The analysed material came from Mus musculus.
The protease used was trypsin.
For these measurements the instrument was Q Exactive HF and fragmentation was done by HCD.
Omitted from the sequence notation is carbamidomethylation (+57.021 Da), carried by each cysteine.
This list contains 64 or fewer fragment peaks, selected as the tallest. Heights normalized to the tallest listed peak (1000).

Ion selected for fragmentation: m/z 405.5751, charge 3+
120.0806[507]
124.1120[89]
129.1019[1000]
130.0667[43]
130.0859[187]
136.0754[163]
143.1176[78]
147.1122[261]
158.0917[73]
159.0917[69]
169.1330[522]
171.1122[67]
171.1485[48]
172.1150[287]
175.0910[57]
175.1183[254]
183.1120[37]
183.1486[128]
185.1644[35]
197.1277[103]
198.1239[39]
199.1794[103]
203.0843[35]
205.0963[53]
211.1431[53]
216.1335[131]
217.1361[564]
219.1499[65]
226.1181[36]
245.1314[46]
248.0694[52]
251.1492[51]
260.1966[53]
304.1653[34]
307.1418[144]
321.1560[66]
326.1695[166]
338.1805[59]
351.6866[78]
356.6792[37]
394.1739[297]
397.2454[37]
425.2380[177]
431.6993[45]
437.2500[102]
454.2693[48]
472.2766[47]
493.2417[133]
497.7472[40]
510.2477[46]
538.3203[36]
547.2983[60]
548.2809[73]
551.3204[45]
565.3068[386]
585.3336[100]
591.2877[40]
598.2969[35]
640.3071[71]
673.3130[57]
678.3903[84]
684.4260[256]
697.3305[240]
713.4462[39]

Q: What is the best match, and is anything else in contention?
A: LMASKPVEVIK
P(correct): 0.99

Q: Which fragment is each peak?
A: 147.1122 is y(1)+ | 260.1966 is y(2)+ | 684.4260 is y(6)+ | 551.3204 is y(10)++ | 245.1314 is b(2)+ | 129.1019 is y(1)-H2O+ | 130.0859 is y(1)-NH3+ | 217.1361 is a(2)+
Apparently also in the isolation window: LGFVSCK, charge 2, m/z 405.71; its peaks: 171.1122 is b(2)+ | 307.1418 is y(2)+ | 394.1739 is y(3)+ | 493.2417 is y(4)+ | 640.3071 is y(5)+ | 697.3305 is y(6)+